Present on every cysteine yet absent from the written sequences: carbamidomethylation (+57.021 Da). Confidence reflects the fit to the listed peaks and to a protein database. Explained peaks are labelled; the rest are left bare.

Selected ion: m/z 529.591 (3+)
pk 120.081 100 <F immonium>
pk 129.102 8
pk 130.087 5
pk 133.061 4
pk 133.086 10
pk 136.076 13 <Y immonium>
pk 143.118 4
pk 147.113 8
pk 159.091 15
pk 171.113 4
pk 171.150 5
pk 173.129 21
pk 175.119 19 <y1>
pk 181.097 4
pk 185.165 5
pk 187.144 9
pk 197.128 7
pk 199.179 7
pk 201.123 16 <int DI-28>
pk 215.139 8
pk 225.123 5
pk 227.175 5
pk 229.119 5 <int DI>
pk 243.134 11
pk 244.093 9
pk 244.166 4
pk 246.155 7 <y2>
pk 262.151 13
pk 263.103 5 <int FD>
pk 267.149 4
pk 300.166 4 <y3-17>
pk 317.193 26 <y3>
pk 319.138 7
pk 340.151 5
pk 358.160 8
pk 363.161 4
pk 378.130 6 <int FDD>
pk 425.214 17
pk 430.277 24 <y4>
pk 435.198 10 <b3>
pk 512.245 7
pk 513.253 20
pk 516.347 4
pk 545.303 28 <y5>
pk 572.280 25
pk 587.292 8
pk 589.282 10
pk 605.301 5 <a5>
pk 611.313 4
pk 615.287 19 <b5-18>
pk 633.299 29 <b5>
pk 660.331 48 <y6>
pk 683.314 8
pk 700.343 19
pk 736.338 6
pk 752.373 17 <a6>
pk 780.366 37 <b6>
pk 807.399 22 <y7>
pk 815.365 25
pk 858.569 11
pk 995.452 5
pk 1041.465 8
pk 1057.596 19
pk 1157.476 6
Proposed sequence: DRYPTFFDDIAAR (0.99)
Mods: none
Elemental formula: C72H103N19O22
Calculated mass: 1585.7525 Da
Share of listed intensity explained: 52%
Bond coverage: 9 of 12
Neutral mass: 1585.751 Da

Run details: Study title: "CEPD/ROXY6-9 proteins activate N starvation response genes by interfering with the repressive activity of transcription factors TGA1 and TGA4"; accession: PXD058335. The sample is from Arabidopsis thaliana. Recorded for this sample: strain: Col-0; material: root; treatment: biotin 150 µM, 1 h; extract: streptavidin pull-down of biotinylated proteins. The peptides result from digestion with trypsin. The spectra were recorded on Q Exactive HF. The software merged each recognised isotope cluster into one peak at charge 1.